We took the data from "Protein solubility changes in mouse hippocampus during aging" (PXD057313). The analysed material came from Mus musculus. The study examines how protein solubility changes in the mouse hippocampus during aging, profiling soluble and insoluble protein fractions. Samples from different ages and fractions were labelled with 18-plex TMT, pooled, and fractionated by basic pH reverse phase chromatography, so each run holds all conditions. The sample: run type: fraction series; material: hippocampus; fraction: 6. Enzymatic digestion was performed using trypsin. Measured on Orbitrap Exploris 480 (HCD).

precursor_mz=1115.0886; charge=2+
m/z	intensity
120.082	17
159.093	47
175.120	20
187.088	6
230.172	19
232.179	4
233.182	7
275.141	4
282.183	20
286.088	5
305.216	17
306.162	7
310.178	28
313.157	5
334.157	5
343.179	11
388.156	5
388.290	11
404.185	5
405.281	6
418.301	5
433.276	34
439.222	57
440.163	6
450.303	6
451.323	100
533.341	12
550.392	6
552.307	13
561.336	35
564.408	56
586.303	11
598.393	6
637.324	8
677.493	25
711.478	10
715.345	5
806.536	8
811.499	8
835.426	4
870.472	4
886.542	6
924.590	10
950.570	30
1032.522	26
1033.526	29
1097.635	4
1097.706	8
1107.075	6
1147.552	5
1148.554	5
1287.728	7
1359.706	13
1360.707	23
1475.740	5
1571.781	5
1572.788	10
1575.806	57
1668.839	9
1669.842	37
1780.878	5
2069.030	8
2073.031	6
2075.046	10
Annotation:
- 175.120: y1
- 586.303: y4
- 715.345: y5
- 1032.522: y8
- 1147.552: y9
- 1359.706: y11
- 1571.781: y13
- 1668.839: y14
- 433.276: b1
- 561.336: b2
- 870.472: b5
- 405.281: a1
- 533.341: a2
- 637.324: int. PPDLVD
- 120.082: imm F
- 305.216: intact tag
- 1033.526: y8 isotope
- 1148.554: y9 isotope
Interpretation: (+304.21)-QQPPDLVDFAVEYFTR (99%)
PTMs: a TMTpro tag on the N-terminus
Molecular formula: C97[13C]7H154N22[15N]2O30
Error: +8.4 ppm
Intensity explained: 26%
Bond coverage: 9 of 15
From protein: cAMP-dependent protein kinase type II-alpha regulatory subunit (Prkar2a, P12367)
Residues: 23-38
Organism: Mus musculus
Residues the ladder does not order: P4-D5, L6-V7, F9-V11, Y13-T15